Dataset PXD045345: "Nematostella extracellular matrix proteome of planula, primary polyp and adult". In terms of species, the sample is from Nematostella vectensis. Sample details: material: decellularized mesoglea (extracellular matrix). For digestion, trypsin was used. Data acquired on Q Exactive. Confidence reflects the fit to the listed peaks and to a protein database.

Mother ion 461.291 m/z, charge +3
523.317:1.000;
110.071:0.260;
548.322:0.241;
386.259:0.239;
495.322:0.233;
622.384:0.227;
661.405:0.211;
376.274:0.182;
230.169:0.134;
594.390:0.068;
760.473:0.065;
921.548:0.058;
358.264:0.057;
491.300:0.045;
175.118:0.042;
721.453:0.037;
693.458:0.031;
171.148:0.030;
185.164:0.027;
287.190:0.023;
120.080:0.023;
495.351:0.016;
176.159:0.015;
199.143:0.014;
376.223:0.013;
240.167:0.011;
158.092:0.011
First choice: (+229.16)-GVHVVLGDK(+229.16)
Confidence: near certain, 99%
Elemental formula: C57[13C]8H110N14[15N]2O16
Share of listed intensity explained: 93%
Cleavages seen: 8 of 8
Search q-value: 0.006
Protein's organism: Nematostella vectensis
Neutral mass: 1380.851 Da
Ions assigned:
523.317:1.000 [b3];
110.071:0.260 [immonium H];
548.322:0.241 [y3];
386.259:0.239 [b2];
495.322:0.233 [a3];
622.384:0.227 [b4];
661.405:0.211 [y4];
376.274:0.182 [y1];
230.169:0.134 [tag ion];
594.390:0.068 [a4];
760.473:0.065 [y5];
921.548:0.058 [n/a];
358.264:0.057 [a2];
491.300:0.045 [y2];
175.118:0.042 [n/a];
721.453:0.037 [b5];
693.458:0.031 [a5];
171.148:0.030 [int(VV-CO)];
185.164:0.027 [n/a];
287.190:0.023 [b1];
120.080:0.023 [n/a];
495.351:0.016 [n/a];
176.159:0.015 [n/a];
199.143:0.014 [int(VV)];
376.223:0.013 [n/a];
240.167:0.011 [n/a];
158.092:0.011 [n/a]